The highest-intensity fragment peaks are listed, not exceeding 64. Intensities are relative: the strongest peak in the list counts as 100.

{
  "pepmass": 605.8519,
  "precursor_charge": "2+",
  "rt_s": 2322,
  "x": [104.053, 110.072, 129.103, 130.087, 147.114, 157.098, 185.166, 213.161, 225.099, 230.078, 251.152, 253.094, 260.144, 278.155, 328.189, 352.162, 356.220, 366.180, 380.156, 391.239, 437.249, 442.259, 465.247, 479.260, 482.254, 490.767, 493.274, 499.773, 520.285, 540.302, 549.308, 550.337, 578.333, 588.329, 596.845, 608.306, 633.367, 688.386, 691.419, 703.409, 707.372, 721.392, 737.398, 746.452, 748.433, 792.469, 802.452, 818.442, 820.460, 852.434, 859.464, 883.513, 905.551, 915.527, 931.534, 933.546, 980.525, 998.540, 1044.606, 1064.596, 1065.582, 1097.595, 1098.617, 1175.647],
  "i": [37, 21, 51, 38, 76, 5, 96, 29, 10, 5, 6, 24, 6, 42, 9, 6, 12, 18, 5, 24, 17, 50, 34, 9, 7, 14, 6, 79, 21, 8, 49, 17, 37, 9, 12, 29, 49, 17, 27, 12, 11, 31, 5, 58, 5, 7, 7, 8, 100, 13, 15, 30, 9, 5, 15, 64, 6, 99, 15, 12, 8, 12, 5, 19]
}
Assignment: LVDHLLELMK (prob. 99%)
Molecular formula: C55H95N13O15S
Explained intensity: 83%
Bond coverage: 9 of 9
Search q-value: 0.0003
Protein: Integration host factor subunit alpha (C3Y92_00740, A0A4P6HFG9)
Measured neutral mass: 1209.689 Da
Termini: one end was not made by the enzyme
Fragment matches: 147.114 y1 | 278.155 y2 | 391.239 y3 | 520.285 y4 | 633.367 y5 | 746.452 y6 | 883.513 y7 | 442.259 y7++ | 998.540 y8 | 499.773 y8++ | 549.308 y9++ | 213.161 b2 | 328.189 b3 | 465.247 b4 | 578.333 b5 | 691.419 b6 | 820.460 b7 | 933.546 b8 | 1064.596 b9 | 129.103 y1-H2O | 130.087 y1-NH3 | 260.144 y2-H2O | 980.525 y8-H2O | 490.767 y8-H2O++ | 540.302 y9-H2O++ | 802.452 b7-H2O | 915.527 b8-H2O | 185.166 a2 | 550.337 a5 | 792.469 a7 | 905.551 a8 | 596.845 parent-H2O++ | 225.099 int(DH-CO) | 251.152 int(HL) | 253.094 int(DH) | 352.162 int(VDH) | 356.220 int(LLE) | 366.180 int(DHL) | 479.260 int(DHLL) | 104.053 imm. M | 110.072 imm. H

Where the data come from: The sample: material: cells; genotype: wild type; treatment: electron donor: methanol; dose: 20 mM; medium: sulfate basal medium with cobalt and vitamin B12; time: mid-exponential phase. The protease here was trypsin. Spectra from Orbitrap Exploris 480, fragmentation method HCD.